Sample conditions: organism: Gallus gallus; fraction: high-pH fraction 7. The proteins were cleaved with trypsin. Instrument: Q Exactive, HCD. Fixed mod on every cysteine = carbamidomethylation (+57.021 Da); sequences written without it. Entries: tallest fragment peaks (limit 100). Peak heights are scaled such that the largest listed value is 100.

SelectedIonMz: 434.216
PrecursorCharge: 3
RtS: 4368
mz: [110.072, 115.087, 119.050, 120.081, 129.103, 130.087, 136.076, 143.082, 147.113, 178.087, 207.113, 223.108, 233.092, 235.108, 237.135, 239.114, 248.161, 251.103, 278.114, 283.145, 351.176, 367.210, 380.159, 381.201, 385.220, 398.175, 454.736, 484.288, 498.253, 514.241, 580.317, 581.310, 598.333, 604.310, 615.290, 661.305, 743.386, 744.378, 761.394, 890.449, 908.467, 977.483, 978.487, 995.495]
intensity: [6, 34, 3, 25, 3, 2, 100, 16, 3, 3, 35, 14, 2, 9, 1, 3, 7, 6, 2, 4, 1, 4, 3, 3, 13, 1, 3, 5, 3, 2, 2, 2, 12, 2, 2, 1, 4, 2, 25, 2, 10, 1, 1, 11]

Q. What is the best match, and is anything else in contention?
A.
* AAYSFYNVHTK [confident]

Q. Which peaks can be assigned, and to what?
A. 110.07 = imm. H; 115.09 = a2; 120.08 = imm. F; 129.10 = y1-H2O; 130.09 = y1-NH3; 136.08 = imm. Y; 143.08 = b2; 147.11 = y1; 207.11 = internal AY-CO; 223.11 = internal YS-CO; 233.09 = internal YS-H2O; 235.11 = internal AY; 237.14 = internal VH; 239.11 = internal HT; 248.16 = y2; 251.10 = internal YS; 278.11 = internal YN; 351.18 = internal NVH; 367.21 = y3-H2O; 381.20 = y6^2; 385.22 = y3; 454.74 = y7^2; 484.29 = y4; 498.25 = y8^2; 514.24 = internal YNVH; 580.32 = y5-H2O; 581.31 = y5-NH3; 598.33 = y5; 743.39 = y6-H2O; 761.39 = y6; 890.45 = y7-H2O; 908.47 = y7; 977.48 = y8-H2O; 978.49 = y8-H2O isotope; 995.50 = y8

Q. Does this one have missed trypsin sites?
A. No site was missed.